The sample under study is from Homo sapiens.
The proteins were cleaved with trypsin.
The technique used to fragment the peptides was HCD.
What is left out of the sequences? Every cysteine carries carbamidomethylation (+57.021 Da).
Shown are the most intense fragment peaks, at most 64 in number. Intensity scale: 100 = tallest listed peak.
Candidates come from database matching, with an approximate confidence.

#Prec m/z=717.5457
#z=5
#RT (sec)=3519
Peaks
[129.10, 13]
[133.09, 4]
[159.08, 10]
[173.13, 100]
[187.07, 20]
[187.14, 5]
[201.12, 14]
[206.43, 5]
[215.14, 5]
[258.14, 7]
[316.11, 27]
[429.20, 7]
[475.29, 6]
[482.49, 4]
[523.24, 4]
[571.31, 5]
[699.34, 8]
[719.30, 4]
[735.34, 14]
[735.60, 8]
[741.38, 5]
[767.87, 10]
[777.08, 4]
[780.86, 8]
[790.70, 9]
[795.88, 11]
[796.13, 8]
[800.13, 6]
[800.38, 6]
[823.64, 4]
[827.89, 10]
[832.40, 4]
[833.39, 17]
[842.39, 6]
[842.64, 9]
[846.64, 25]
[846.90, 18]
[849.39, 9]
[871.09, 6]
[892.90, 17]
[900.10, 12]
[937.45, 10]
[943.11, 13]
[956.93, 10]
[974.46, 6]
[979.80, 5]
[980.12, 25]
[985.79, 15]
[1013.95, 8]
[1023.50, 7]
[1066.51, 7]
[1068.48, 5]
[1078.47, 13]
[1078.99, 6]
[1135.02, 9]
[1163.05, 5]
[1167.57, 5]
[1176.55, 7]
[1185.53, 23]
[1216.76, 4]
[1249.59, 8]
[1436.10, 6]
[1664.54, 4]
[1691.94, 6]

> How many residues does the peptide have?
It contains 30 residues.

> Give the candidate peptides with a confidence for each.
SLGEEIQESLKTLENQSHETLERENQECPR (99%)

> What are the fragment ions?
780.86 = y12++, 849.39 = y13++, 892.90 = y14++, 956.93 = y15++, 1013.95 = y16++, 1078.47 = y17++, 1135.02 = y18++, 1185.53 = y19++, 790.70 = y19+++, 1249.59 = y20++, 833.39 = y20+++, 871.09 = y21+++, 900.10 = y22+++, 943.11 = y23+++, 985.79 = y24+++, 1023.50 = y25+++, 1066.51 = y26+++, 201.12 = b2, 258.14 = b3, 1176.55 = y19-H2O++, 173.13 = a2, 159.08 = internal GE-CO, 187.07 = internal GE, 187.14 = internal TL-CO, 215.14 = internal TL, 316.11 = internal GEE, 429.20 = internal LGEE